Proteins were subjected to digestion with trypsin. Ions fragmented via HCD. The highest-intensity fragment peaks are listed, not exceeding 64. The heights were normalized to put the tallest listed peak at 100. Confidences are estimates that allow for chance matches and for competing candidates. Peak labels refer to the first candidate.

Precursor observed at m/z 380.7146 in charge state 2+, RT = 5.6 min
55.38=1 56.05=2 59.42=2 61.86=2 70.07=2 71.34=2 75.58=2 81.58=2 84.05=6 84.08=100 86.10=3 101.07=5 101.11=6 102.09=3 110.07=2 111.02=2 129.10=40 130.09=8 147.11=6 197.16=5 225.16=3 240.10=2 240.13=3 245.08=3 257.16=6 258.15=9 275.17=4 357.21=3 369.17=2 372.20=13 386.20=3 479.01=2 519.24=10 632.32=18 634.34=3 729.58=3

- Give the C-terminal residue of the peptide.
  Lysine, symbol K.

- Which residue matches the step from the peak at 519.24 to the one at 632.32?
  The gap is 113.08, which matches leucine or isoleucine (L/I), residue mass 113.08.

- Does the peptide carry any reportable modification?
  None.

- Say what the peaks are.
  84.05 (immonium E-H2O) | 84.08 (immonium K-NH3) | 86.10 (immonium L/I) | 101.11 (a1) | 129.10 (y1-H2O) | 130.09 (y1-NH3) | 147.11 (y1) | 225.16 (b2-NH3) | 258.15 (y2-H2O) | 357.21 (b3) | 372.20 (precursor-NH3(2+)) | 386.20 (y4-H2O) | 519.24 (y5) | 632.32 (y6)

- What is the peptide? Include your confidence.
  KIDAGEK - 95%

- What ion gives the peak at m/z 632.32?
  m/z 632.32 is assigned as y6, that is, the last 6 residues (IDAGEK), charge 1+.